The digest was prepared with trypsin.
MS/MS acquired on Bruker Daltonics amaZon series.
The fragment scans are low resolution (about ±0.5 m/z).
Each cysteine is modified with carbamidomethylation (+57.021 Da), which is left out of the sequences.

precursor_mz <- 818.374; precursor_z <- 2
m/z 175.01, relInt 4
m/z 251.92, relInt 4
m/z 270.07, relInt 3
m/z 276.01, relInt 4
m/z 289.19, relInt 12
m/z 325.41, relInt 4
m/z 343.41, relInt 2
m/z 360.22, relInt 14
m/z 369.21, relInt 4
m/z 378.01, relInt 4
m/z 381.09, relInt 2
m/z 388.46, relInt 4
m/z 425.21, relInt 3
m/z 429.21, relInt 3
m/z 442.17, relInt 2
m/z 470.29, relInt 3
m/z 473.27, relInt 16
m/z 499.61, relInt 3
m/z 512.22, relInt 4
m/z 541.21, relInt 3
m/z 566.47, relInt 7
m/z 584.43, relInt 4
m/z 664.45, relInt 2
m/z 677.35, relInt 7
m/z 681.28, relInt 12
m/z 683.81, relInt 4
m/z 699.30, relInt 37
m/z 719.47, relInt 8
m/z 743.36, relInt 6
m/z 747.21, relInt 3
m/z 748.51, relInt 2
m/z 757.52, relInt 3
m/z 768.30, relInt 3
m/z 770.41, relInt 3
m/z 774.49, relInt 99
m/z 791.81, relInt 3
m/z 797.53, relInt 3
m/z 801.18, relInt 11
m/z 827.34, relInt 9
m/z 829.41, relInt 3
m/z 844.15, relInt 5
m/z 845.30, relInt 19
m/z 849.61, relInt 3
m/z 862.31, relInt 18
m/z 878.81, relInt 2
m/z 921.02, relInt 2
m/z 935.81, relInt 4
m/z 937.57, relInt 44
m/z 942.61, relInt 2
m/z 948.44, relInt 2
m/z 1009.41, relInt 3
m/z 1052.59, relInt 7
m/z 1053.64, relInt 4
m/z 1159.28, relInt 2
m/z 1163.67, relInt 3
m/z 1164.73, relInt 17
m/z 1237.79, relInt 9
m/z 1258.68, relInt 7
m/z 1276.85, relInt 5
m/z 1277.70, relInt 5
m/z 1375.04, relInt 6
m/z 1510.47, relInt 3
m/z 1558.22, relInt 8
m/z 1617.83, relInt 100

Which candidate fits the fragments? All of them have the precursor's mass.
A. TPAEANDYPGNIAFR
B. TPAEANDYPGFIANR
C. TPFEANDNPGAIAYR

The answer is B. Matches among the b and y ions: 14 for A, 19 for B and 4 for C.

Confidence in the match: 0.99
Fragment ions: 774.49 [y7], 937.57 [y8], 699.30 [b7], 845.30 [b8-NH3], 862.31 [b8], 473.27 [y4], 360.22 [y3], 681.28 [b7-H2O], 289.19 [y2], 1237.79 [y11], 719.47 [y13^2+], 1258.68 [b12-H2O], 1052.59 [y9], 677.35 [y6], 584.43 [b6], 175.01 [y1], 683.81 [y12^2+], 1053.64 [y9 M+1], 270.07 [b3], 470.29 [b5], 757.52 [y7-NH3], 1163.67 [b11], 442.17 [a5]